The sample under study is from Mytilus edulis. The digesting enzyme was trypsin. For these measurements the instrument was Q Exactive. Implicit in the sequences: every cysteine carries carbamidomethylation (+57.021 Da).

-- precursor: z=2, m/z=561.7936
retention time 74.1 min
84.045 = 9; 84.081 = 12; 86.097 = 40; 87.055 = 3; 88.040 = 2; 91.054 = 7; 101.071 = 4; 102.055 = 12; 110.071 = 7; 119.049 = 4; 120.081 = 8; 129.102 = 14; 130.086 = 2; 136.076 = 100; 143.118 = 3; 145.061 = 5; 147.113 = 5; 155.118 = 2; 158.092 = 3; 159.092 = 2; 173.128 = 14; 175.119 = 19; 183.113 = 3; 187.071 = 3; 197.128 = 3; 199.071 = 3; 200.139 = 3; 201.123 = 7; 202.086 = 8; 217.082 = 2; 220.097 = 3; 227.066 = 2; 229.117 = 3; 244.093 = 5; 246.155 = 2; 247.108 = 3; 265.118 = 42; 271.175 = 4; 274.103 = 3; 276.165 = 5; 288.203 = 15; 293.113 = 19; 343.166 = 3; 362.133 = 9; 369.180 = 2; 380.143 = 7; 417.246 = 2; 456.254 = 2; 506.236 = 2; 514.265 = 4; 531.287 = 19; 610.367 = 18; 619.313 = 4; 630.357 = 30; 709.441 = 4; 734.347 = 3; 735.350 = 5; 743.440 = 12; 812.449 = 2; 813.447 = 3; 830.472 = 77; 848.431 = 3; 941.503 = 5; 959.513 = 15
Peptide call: YESLVNELR, 99%
PTMs: none
Intensity explained: 75%
Bond coverage: 8 of 8
Protein: AMP deaminase 2 (MEDL_34808, A0A8S3SWV5)
Location: 816-824
Stretches of unproven order: none
Fragment ions:
m/z 84.05: E-H2O immonium
m/z 86.10: L/I immonium
m/z 87.06: N immonium
m/z 102.06: E immonium
m/z 136.08: Y immonium
m/z 158.09: y1-NH3
m/z 173.13: internal-SL-CO
m/z 175.12: y1
m/z 183.11: internal-SL-H2O
m/z 199.07: internal-ES-H2O
m/z 201.12: internal-SL
m/z 217.08: internal-ES
m/z 244.09: internal-NE
m/z 265.12: a2
m/z 271.18: y2-NH3
m/z 288.20: y2
m/z 293.11: b2
m/z 362.13: b3-H2O
m/z 380.14: b3
m/z 417.25: y3
m/z 514.27: y4-NH3
m/z 531.29: y4
m/z 630.36: y5
m/z 743.44: y6
m/z 813.45: y7-NH3
m/z 830.47: y7
m/z 941.50: y8-H2O
m/z 959.51: y8